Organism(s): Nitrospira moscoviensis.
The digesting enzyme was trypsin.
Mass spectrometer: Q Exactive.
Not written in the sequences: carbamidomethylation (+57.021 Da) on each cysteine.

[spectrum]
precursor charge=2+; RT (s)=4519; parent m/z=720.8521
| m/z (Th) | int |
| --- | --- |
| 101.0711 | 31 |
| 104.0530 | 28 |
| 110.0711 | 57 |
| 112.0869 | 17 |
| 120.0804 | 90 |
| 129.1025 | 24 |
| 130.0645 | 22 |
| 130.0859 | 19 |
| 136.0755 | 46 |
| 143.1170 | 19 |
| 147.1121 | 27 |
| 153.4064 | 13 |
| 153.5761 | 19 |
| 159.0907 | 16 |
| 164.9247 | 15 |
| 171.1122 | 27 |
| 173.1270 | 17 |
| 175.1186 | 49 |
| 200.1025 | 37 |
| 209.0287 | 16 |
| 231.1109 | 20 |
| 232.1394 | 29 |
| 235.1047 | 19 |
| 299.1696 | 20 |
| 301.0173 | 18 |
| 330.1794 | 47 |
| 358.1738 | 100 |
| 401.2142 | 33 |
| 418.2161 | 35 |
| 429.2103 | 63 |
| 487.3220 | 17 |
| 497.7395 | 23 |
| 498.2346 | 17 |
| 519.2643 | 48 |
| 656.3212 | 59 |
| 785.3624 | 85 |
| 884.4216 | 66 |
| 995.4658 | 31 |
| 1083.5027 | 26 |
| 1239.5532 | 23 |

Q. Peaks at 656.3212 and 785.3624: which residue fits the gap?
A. The residue mass of glutamate (E) is 129.0426, which matches the gap of 129.0412.

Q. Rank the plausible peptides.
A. [-17.0265]-QFVAQVEHTWGR (high, 99%)

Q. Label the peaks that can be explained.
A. {"y1": 175.1186, "y2": 232.1394, "y3": 418.2161, "y4": 519.2643, "y5": 656.3212, "y6": 785.3624, "b3": 358.1738, "b4": 429.2103, "y8-NH3": 995.4658, "y8-H2O 2+": 497.7395, "y8-NH3 2+": 498.2346, "a2": 231.1109, "a3": 330.1794, "a4": 401.2142, "int(VA-CO)": 143.1170, "int(VA)": 171.1122, "int(AQ)": 200.1025, "int(VAQ)": 299.1696, "Imm-Q": 101.0711, "Imm-H": 110.0711, "Imm-R-NH3": 112.0869, "Imm-F": 120.0804, "Imm-W": 159.0907}

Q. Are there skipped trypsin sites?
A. No missed cleavages.

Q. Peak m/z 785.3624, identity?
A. The annotation at m/z 785.3624 is y6, which stands for the last 6 residues (EHTWGR), charge 1+.

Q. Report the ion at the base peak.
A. m/z 358.1738 = b3; the first 3 residues (QFV), charge 1+.